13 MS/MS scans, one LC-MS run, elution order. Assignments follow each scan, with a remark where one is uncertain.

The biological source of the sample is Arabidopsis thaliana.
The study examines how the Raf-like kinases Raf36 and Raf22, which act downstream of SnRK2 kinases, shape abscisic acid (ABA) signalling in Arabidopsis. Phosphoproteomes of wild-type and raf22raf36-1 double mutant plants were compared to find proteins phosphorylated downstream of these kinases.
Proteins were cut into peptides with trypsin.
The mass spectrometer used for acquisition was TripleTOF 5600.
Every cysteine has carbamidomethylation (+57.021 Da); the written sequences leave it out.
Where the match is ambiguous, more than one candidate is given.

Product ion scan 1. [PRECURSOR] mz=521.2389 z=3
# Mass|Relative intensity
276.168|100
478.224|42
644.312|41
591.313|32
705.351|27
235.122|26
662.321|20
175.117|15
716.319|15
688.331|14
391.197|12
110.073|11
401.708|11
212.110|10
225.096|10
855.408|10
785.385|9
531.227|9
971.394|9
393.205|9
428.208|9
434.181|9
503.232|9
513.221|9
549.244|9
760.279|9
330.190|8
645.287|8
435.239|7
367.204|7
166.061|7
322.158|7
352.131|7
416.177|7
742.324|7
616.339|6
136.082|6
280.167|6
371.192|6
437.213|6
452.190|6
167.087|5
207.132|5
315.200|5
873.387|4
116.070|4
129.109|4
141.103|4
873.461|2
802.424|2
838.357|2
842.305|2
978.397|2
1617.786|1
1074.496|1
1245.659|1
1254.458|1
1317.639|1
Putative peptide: IPHSSS(+79.97)APNLSDTR (60%); or IPHSS(+79.97)SAPNLSDTR (35%)
The site of the modification is ambiguous.
Precursor neutral mass: 1560.695 Da
Interpreted peaks (best match):
* 175.117 = y1
* 276.168 = y2
* 391.197 = y3
* 478.224 = y4
* 591.313 = y5
* 705.351 = y6
* 401.708 = y7++
* 435.239 = b4
* 971.394 = b9
* 688.331 = y6-NH3
* 785.385 = y7-NH3
* 330.190 = b3-H2O
* 662.321 = b7-H3PO4
* 437.213 = b9-H3PO4++
* 110.073 = imm. H

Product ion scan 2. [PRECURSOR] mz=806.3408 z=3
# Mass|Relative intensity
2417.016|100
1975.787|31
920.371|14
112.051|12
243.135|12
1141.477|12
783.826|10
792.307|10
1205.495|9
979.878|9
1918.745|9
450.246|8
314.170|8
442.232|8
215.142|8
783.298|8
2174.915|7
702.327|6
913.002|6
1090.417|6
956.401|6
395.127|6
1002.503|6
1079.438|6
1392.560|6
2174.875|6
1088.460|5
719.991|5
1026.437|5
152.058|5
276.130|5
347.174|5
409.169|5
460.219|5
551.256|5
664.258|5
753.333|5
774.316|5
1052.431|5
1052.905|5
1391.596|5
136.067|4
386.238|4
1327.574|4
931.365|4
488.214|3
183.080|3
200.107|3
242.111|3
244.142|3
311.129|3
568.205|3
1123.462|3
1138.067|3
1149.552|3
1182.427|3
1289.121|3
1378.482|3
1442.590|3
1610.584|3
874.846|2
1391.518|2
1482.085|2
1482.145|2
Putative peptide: LEAQGGNGGNQWDDGTDHDGVM(+15.99)K (90%)
Elemental formula: C97H145N31O40S
Calculated monoisotopic mass: 2415.9986 Da
From protein: Jacalin-related lectin 5 (JAL5, Q9ZU23)
Precursor neutral mass: 2416.001 Da
Interpreted peaks:
* 450.246 = y4
* 702.327 = y6
* 488.214 = y9++
* 1205.495 = y11
* 931.365 = y17++
* 1918.745 = y18
* 1975.787 = y19
* 1052.431 = y20++
* 2174.875 = y21
* 243.135 = b2
* 314.170 = b3
* 442.232 = b4
* 1327.574 = b13
* 1442.590 = b14
* 386.238 = y4-CH4SO
* 1141.477 = y11-CH4SO
* 979.878 = y19-NH3++
* 1079.438 = y21-NH3++
* 215.142 = a2
* 2417.016 = parent

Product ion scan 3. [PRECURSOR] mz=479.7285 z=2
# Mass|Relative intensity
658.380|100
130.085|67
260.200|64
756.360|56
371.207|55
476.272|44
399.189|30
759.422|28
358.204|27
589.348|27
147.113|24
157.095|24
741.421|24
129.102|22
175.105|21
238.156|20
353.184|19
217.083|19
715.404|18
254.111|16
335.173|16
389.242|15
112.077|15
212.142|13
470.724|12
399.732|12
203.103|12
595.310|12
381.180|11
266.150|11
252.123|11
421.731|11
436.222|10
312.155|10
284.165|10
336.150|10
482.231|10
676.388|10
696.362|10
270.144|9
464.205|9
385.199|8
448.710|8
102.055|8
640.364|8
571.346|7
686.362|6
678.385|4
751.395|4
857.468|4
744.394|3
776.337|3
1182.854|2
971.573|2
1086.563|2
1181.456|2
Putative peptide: TTS(+79.97)LSEIK (99%)
Elemental formula: C37H68N9O18P
Calculated monoisotopic mass: 957.4420 Da
Precursor neutral mass: 957.442 Da
Interpreted peaks:
* 147.113 = y1
* 260.200 = y2
* 389.242 = y3
* 476.272 = y4
* 589.348 = y5
* 756.360 = y6
* 203.103 = b2
* 129.102 = y1-H2O
* 130.085 = y1-NH3
* 571.346 = y5-H2O
* 658.380 = y6-H3PO4
* 759.422 = y7-H3PO4
* 175.105 = a2
* 470.724 = parent-H2O++
* 217.083 = internal SE
* 102.055 = imm. E

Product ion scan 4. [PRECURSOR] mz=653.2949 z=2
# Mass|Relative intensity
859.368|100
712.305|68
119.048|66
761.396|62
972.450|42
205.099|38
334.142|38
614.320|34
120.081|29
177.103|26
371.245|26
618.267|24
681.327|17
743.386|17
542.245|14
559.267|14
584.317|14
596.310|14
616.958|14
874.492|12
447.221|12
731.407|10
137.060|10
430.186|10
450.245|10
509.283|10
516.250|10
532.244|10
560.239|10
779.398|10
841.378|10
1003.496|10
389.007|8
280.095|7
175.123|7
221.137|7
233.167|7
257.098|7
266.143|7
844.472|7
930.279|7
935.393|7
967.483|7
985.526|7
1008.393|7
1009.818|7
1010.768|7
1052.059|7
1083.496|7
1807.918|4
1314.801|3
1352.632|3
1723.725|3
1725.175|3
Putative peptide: GFELFSSS(+79.97)PVR (80%); or GFELFSS(+79.97)SPVR (15%)
The site of the modification is ambiguous.
Precursor neutral mass: 1304.575 Da
Interpreted peaks (best match):
* 371.245 = y3
* 712.305 = y6
* 859.368 = y7
* 430.186 = y7++
* 972.450 = y8
* 205.099 = b2
* 334.142 = b3
* 447.221 = b4
* 681.327 = b6
* 614.320 = y6-H3PO4
* 761.396 = y7-H3PO4
* 874.492 = y8-H3PO4
* 1083.496 = y9-H2O
* 542.245 = y9-H2O++
* 177.103 = a2
* 120.081 = imm. F

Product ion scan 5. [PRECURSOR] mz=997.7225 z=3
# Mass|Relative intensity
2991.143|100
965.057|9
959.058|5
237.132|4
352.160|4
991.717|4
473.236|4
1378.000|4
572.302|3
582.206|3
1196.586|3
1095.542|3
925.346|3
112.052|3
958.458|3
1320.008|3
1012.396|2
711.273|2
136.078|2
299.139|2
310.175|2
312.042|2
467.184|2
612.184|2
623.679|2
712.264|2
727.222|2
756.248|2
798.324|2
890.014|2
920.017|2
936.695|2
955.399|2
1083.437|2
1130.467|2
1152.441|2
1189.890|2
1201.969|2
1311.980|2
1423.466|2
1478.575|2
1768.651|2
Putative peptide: VHDDDEDVSS(+79.97)EDENETHNSNAVYYK (55%); or VHDDDEDVSSEDENET(+79.97)HNSNAVYYK (25%); or VHDDDEDVS(+79.97)SEDENETHNSNAVYYK (15%)
The site of the modification is ambiguous.
Precursor neutral mass: 2990.146 Da
Interpreted peaks (best match):
* 310.175 = y2
* 473.236 = y3
* 572.302 = y4
* 958.458 = y8
* 1095.542 = y9
* 1196.586 = y10
* 1083.437 = y18++
* 1378.000 = y23++
* 237.132 = b2
* 352.160 = b3
* 467.184 = b4
* 582.206 = b5
* 925.346 = b8
* 1012.396 = b9
* 1423.466 = b12
* 1311.980 = y22-NH3++
* 965.057 = parent-H3PO4+++
* 991.717 = parent-H2O+++
* 2991.143 = parent
* 136.078 = imm. Y

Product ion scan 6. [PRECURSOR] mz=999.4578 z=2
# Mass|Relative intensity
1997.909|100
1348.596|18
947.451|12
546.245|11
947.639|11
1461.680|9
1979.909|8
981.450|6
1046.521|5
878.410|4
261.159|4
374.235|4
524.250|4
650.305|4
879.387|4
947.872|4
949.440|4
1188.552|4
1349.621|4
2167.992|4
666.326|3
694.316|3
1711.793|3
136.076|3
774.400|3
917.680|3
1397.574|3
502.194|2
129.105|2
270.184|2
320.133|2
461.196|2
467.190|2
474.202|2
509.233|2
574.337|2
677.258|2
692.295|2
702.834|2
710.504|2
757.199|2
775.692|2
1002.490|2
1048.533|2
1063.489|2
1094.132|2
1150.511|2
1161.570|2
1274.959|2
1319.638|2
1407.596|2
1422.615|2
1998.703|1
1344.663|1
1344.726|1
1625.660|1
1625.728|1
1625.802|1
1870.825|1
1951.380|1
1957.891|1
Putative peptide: QASSYICDAGEELAELNK (90%)
Elemental formula: C83H132N22O33S
Calculated monoisotopic mass: 1996.9048 Da
Precursor neutral mass: 1996.901 Da
Interpreted peaks:
* 261.159 = y2
* 374.235 = y3
* 1002.490 = y9
* 1188.552 = y11
* 1348.596 = y12
* 1461.680 = y13
* 1711.793 = y15
* 650.305 = b6
* 1407.596 = b13-NH3
* 1997.909 = parent
* 136.076 = imm. Y

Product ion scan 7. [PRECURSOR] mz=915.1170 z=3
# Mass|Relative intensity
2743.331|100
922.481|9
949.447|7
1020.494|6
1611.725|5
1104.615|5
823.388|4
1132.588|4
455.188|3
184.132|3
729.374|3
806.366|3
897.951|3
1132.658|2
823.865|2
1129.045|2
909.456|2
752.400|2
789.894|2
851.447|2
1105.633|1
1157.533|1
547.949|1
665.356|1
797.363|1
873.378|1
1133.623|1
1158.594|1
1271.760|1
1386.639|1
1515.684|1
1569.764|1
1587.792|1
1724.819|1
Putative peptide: NRPSEPVAAPLPQNDHAGYGGQPAGSR (90%)
Elemental formula: C116H179N39O39
Calculated monoisotopic mass: 2742.3222 Da
Precursor neutral mass: 2742.329 Da
Interpreted peaks:
* 729.374 = y8
* 949.447 = y10
* 1020.494 = y11
* 1157.533 = y12
* 1386.639 = y14
* 1611.725 = y16
* 806.366 = y16++
* 1724.819 = y17
* 851.447 = b8
* 922.481 = b9
* 897.951 = b17++
* 1129.045 = b22++
* 797.363 = y16-H2O++
* 1569.764 = b15-NH3
* 909.456 = parent-NH3+++
* 2743.331 = parent
* 455.188 = internal PQND

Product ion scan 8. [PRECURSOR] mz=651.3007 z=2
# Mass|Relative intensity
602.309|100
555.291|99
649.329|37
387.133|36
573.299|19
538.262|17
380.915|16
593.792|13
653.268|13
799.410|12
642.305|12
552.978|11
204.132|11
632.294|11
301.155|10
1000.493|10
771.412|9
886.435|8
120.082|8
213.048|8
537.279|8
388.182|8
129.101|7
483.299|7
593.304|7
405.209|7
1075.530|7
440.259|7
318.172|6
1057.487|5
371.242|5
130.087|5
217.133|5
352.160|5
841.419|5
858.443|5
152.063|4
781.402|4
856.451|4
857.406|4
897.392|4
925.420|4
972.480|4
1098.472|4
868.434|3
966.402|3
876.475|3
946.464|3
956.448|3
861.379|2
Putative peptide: RTLS(+79.97)DPFSNGK (98%)
Elemental formula: C52H85N16O21P
Calculated monoisotopic mass: 1300.5813 Da
Precursor neutral mass: 1300.587 Da
Interpreted peaks:
* 204.132 = y2
* 318.172 = y3
* 405.209 = y4
* 649.329 = y6
* 371.242 = b3
* 653.268 = b5
* 897.392 = b7
* 1098.472 = b9
* 130.087 = y1-NH3
* 301.155 = y3-NH3
* 388.182 = y4-NH3
* 632.294 = y6-NH3
* 946.464 = y9-H3PO4
* 440.259 = b4-H3PO4
* 555.291 = b5-H3PO4
* 799.410 = b7-H3PO4
* 886.435 = b8-H3PO4
* 966.402 = b8-H2O
* 1000.493 = b9-H3PO4
* 1057.487 = b10-H3PO4
* 602.309 = parent-H3PO4++
* 120.082 = imm. F

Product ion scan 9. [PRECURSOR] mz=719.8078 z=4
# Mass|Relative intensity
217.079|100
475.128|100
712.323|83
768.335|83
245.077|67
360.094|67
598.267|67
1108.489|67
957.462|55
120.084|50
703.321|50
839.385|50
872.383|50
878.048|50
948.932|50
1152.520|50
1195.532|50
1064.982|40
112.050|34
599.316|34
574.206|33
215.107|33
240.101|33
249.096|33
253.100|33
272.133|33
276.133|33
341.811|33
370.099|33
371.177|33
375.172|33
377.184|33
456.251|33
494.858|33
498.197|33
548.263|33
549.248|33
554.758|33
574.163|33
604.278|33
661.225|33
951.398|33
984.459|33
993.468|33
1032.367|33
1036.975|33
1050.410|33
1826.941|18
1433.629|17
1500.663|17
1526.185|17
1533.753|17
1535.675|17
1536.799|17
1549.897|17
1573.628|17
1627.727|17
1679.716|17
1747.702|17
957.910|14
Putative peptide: DEDDVSSGSASFQQLDSHDQEVSHEK (90%)
Elemental formula: C116H174N34O52
Calculated monoisotopic mass: 2875.2016 Da
Precursor neutral mass: 2875.202 Da
Interpreted peaks:
* 599.316 = y5
* 1108.489 = y9
* 554.758 = y9++
* 1195.532 = y10
* 598.267 = y10++
* 712.323 = y12++
* 1064.982 = y19++
* 768.335 = y21+++
* 878.048 = y24+++
* 245.077 = b2
* 475.128 = b4
* 574.206 = b5
* 661.225 = b6
* 839.385 = y7-NH3
* 703.321 = y12-H2O++
* 948.932 = y16-NH3++
* 984.459 = y17-NH3++
* 1032.367 = b11-H2O
* 217.079 = a2
* 276.133 = internal FQ
* 120.084 = imm. F

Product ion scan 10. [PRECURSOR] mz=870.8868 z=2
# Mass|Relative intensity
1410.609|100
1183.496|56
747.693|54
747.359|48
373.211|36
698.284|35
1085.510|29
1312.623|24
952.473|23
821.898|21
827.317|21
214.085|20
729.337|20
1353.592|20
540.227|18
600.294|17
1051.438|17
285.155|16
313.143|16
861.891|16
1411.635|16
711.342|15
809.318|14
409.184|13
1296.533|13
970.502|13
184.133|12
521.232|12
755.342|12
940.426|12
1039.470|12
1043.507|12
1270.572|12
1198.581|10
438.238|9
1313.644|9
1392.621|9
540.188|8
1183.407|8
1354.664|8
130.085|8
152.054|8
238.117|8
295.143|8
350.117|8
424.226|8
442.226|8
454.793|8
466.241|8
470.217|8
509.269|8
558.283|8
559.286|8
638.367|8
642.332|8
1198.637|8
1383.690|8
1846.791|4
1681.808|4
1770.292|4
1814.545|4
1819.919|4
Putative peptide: GSSVGGLDQLESAS(+79.97)PEK (98%)
Elemental formula: C68H114N19O32P
Calculated monoisotopic mass: 1739.7615 Da
Precursor neutral mass: 1739.759 Da
Interpreted peaks:
* 373.211 = y3
* 698.284 = y6
* 827.317 = y7
* 1183.496 = y10
* 1353.592 = y12
* 1410.609 = y13
* 755.342 = y14++
* 558.283 = b7
* 1043.507 = b11
* 130.085 = y1-NH3
* 442.226 = y4-H3PO4
* 600.294 = y6-H3PO4
* 729.337 = y7-H3PO4
* 809.318 = y7-H2O
* 970.502 = y9-H3PO4
* 1051.438 = y9-NH3
* 1085.510 = y10-H3PO4
* 1198.581 = y11-H3PO4
* 1312.623 = y13-H3PO4
* 1392.621 = y13-H2O
* 214.085 = b3-H2O
* 1270.572 = b14-H3PO4
* 821.898 = parent-H3PO4++
* 861.891 = parent-H2O++

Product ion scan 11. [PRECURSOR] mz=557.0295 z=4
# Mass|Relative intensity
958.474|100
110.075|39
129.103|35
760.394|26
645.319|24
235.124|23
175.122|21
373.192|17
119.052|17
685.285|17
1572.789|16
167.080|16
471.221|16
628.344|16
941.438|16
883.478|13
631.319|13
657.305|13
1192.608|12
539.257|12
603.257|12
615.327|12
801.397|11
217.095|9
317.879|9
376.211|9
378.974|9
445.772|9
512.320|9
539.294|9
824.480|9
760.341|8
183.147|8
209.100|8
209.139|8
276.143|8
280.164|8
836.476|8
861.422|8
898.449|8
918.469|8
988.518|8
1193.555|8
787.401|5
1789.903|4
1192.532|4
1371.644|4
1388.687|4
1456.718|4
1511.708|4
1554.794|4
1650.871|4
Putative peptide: LPS(+79.97)FKPSVPPHPTEGYHVR (85%); or LPSFKPS(+79.97)VPPHPTEGYHVR (15%)
The site of the modification is ambiguous.
Elemental formula: C100H150N27O29P
Calculated monoisotopic mass: 2224.0830 Da
Precursor neutral mass: 2224.089 Da
Interpreted peaks (best match):
* 175.122 = y1
* 631.319 = y5
* 861.422 = y7
* 958.474 = y8
* 1192.608 = y10
* 645.319 = y11++
* 1388.687 = y12
* 1572.789 = y14
* 941.438 = y8-NH3
* 471.221 = y8-NH3++
* 539.257 = y9-H2O++
* 1554.794 = y14-H2O
* 280.164 = b3-H3PO4
* 183.147 = a2
* 615.327 = internal PSVPPH

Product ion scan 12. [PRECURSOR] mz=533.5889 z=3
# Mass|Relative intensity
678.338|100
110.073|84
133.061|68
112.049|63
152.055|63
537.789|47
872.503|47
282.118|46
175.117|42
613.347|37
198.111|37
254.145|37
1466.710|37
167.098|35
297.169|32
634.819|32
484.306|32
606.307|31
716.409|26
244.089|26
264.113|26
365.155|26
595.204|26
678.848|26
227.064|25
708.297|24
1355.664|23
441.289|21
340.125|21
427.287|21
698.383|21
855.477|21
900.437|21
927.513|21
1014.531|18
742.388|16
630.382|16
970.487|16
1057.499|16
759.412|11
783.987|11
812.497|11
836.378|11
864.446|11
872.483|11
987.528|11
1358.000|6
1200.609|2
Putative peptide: DQSGHSDLEEGIRR (99%)
Elemental formula: C63H103N23O26
Calculated monoisotopic mass: 1597.7445 Da
Precursor neutral mass: 1597.745 Da
Interpreted peaks:
* 175.117 = y1
* 759.412 = y6
* 872.503 = y7
* 987.528 = y8
* 537.789 = y9++
* 606.307 = y10++
* 634.819 = y11++
* 1355.664 = y12
* 678.338 = y12++
* 244.089 = b2
* 484.306 = y4-NH3
* 613.347 = y5-NH3
* 742.388 = y6-NH3
* 855.477 = y7-NH3
* 970.487 = y8-NH3
* 1466.710 = y13-NH3
* 227.064 = b2-NH3
* 595.204 = b6-NH3
* 282.118 = internal SGH
* 340.125 = internal HSD
* 110.073 = imm. H

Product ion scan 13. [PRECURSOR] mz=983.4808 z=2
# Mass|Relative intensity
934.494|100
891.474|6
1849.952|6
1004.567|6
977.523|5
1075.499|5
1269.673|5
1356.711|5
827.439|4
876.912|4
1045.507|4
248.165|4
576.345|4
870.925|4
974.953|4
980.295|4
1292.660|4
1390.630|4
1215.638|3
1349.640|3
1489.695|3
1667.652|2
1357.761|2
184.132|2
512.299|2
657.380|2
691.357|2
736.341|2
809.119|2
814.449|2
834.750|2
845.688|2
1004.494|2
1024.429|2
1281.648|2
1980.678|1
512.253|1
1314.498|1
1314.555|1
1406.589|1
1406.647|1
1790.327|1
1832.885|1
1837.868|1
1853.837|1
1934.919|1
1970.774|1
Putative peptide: TIS(+79.97)DISHQISIDNTLTK (70%); or T(+79.97)ISDISHQISIDNTLTK (25%)
The site of the modification is ambiguous.
Precursor neutral mass: 1964.947 Da
Interpreted peaks (best match):
* 248.165 = y2
* 576.345 = y5
* 691.357 = y6
* 891.474 = y8
* 1004.567 = y9
* 1269.673 = y11
* 1356.711 = y12
* 1075.499 = b9
* 1390.630 = b12
* 827.439 = y15-H3PO4++
* 977.523 = b9-H3PO4
* 1292.660 = b12-H3PO4
* 934.494 = parent-H3PO4++
* 974.953 = parent-NH3++